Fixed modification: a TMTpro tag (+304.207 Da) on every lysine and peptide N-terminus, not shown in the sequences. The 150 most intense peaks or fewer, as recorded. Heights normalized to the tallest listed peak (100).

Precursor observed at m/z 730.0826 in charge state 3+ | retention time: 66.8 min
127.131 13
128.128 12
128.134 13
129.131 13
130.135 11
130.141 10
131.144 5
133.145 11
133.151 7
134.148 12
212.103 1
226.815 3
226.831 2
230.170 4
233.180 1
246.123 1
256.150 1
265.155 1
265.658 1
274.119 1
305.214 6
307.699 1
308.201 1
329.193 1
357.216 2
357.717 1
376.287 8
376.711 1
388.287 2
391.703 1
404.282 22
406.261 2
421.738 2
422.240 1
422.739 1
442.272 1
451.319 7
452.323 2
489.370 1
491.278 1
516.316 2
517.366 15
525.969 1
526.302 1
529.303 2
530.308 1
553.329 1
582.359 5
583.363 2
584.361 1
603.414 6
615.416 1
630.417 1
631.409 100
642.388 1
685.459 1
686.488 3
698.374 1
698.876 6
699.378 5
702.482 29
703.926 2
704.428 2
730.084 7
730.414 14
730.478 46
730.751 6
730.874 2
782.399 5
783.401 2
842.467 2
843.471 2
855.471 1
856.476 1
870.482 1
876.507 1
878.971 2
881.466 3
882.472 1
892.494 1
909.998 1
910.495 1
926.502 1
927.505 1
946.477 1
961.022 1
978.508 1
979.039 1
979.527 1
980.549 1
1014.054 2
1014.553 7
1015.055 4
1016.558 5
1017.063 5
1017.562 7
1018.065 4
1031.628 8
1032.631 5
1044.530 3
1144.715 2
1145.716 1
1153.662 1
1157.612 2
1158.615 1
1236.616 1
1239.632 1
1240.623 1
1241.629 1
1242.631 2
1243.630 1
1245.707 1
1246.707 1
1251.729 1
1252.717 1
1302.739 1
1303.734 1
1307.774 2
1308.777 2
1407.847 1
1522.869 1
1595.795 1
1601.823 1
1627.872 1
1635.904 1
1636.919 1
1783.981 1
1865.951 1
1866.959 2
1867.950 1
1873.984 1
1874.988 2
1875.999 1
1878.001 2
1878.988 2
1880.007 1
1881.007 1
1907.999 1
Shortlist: {"TFNDVYIPNVNRK": "90%"}
Modified residues: only the fixed ones | Formula: C87[13C]14H160N22[15N]4O27 | Monoisotopic mass: 2187.2297 Da | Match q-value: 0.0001 | Taxon: Bdellovibrio bacteriovorus | Order not shown by the fragments: N3-D4, P8-R12
Ion assignments: 127.13: tag reporter | 128.13: tag reporter | 128.13: tag reporter | 129.13: tag reporter | 130.14: tag reporter | 130.14: tag reporter | 131.14: tag reporter | 133.15: tag reporter | 133.15: tag reporter | 134.15: tag reporter | 305.21: intact tag | 406.26: b1 | 451.32: y1 | 452.32: y1 13C | 516.32: y6(2+) | 553.33: b2 | 703.93: y9(2+) | 704.43: y9(2+) 13C | 730.08: precursor(3+) | 730.41: precursor(3+) 13C | 730.75: precursor(3+) 13C2 | 782.40: b4 | 783.40: b4 13C | 881.47: b5 | 882.47: b5 13C | 1031.63: y6 | 1032.63: y6 13C | 1044.53: b6 | 1144.72: y7 | 1145.72: y7 13C | 1157.61: b7 | 1158.62: b7 13C | 1307.77: y8 | 1308.78: y8 13C | 1635.90: y11 | 1636.92: y11 13C

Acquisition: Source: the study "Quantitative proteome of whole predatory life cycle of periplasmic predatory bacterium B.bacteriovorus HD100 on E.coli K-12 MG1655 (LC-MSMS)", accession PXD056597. Source species: Bdellovibrio bacteriovorus HD100. Conditions of this sample: strain: HD100 and K-12 MG1655; material: cell pellet; genotype: wild type; medium: Ca/HEPES buffer. The peptides result from digestion with trypsin. Run on Orbitrap Fusion Lumos.